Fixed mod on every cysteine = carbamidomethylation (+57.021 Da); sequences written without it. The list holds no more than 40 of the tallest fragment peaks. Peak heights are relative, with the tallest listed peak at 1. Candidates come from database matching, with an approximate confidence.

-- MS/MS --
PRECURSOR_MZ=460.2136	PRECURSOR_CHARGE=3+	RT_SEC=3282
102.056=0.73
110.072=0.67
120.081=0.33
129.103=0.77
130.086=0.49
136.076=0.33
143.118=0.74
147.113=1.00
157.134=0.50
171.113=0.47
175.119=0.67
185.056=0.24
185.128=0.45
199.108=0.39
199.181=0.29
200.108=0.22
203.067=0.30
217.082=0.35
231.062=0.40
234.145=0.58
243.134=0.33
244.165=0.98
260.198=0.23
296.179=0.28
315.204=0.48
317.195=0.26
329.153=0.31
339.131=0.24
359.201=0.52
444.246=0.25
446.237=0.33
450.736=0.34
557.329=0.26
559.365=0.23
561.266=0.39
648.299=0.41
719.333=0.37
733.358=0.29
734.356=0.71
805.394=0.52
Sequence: AVSEMAAASDEAAR [high]
Modifications: none
Share of listed intensity explained: 25%
Cleavages seen: 7 of 13
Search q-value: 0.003
Measured neutral mass: 1377.619 Da
Stretches of unproven order: A1-V2, S3-A7
Fragment matches:
ion	m/z
y1	175.119
y3	317.195
y4	446.237
y5	561.266
y6	648.299
y7	719.333
b2	171.113
a2	143.118
E immonium	102.056

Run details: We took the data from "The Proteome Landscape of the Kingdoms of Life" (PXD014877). Recorded for this sample: organism: Gallus gallus; fraction: high-pH fraction 7. Digestion: trypsin. Instrument: Q Exactive (fragmentation by HCD).